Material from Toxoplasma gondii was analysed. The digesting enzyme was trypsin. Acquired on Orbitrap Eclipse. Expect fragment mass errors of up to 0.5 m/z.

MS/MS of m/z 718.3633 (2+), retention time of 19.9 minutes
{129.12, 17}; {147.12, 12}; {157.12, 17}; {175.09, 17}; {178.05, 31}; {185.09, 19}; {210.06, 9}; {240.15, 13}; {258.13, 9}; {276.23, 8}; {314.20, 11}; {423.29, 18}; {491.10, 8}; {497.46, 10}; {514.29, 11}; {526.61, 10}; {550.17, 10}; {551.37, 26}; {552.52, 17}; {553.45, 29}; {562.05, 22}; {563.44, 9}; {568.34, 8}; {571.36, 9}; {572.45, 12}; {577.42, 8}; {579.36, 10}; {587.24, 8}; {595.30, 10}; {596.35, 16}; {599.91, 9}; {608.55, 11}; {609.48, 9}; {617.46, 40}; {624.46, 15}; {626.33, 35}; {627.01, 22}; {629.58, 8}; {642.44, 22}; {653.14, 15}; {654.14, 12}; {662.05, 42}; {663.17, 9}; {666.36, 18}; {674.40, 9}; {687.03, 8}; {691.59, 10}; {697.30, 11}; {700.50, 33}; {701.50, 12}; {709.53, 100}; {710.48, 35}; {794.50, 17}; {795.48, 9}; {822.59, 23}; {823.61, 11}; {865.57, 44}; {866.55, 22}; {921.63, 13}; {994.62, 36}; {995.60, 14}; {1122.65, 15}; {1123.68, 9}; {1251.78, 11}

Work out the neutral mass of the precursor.
1434.712 Da = 2 × (m/z − 1.00728).

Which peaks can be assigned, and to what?
175.09: y1; 276.23: y2; 423.29: y3; 551.37: y4; 666.36: y5; 794.50: y6; 865.57: y7; 994.62: y8; 1122.65: y9; 562.05: y9 2+; 1251.78: y10; 626.33: y10 2+; 662.05: y11 2+; 185.09: b2; 314.20: b3; 571.36: b5; 642.44: b6; 258.13: y2-H2O; 617.46: y10-H2O 2+; 624.46: b6-H2O; 157.12: a2 or y1-H2O; 709.53: precursor-H2O 2+; 795.48: y6 13C; 866.55: y7 13C; 1123.68: y9 13C

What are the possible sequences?
LAEQEAQDKFTR - almost certain

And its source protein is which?
Uncharacterized protein (TGME49_263680, S8GML4), residues 147 to 158.

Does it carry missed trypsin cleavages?
Count: 1. Location: after K9.

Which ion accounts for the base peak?
The annotation at m/z 709.53 is precursor-H2O 2+, which stands for the whole peptide after loss of water.

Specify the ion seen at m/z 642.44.
m/z 642.44 represents b6, namely the first 6 residues (LAEQEA), charge 1+.